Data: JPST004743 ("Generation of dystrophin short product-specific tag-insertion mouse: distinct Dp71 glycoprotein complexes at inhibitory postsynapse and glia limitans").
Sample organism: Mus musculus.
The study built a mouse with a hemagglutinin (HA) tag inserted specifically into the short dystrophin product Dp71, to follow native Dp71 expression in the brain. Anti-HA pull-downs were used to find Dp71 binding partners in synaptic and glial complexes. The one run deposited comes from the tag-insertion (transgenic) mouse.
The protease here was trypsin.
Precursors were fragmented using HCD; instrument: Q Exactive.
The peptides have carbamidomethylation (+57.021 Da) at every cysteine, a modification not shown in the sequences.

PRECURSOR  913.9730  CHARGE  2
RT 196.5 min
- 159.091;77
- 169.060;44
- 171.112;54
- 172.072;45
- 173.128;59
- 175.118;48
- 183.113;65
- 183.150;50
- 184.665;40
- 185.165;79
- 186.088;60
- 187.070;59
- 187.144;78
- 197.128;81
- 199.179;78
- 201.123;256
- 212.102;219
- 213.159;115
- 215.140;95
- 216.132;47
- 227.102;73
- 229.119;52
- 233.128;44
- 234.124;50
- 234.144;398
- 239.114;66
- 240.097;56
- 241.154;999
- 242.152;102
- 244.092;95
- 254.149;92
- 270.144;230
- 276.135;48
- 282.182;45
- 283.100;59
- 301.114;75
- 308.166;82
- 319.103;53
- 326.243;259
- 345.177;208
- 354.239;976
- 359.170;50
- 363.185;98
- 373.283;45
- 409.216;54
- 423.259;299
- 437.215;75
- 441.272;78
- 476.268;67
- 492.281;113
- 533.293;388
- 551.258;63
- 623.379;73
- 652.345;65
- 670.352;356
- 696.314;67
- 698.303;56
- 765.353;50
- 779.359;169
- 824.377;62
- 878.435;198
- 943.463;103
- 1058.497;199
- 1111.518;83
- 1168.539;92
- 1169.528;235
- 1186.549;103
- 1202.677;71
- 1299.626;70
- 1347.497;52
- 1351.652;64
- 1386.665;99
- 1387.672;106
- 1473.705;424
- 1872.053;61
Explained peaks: int(GI) 171.11, int(IS-CO) 173.13, int(IS-H2O) 183.11, int(IS) 201.12, a2 213.16, y2-H2O 216.13, y2 234.14, b2 241.15, int(QD) 244.09, a3 326.24, y3-H2O 345.18, b3 354.24, y3 363.19, b4-H2O 423.26, int(HGIE) 437.22, b4 441.27, y4 476.27, y5 533.29, b6-H2O 623.38, y6-H2O 652.35, y6 670.35, y8 943.46, y9 1058.50, y10-H2O 1168.54, y10-NH3 1169.53, y10 1186.55, y11 1299.63, b12 1351.65, y12 1386.67, y12 13C 1387.67, y13 1473.71
Peptide call: [Formyl]-VLISSLQDCLHGIESK
Confidence: good
Other candidates: none
Mods: formylation on the N-terminus; Molecular formula: C78H131N21O27S; Calculated monoisotopic mass: 1825.9244 Da; Precursor error: +3.9 ppm; Cleavages seen: 12 of 15; Source protein: Cleavage and polyadenylation specificity factor subunit 6 (Cpsf6, Q6NVF9); Measured neutral mass: 1825.931 Da; Residues whose order the peaks leave open: V1-L2, C9-L10, S15-K16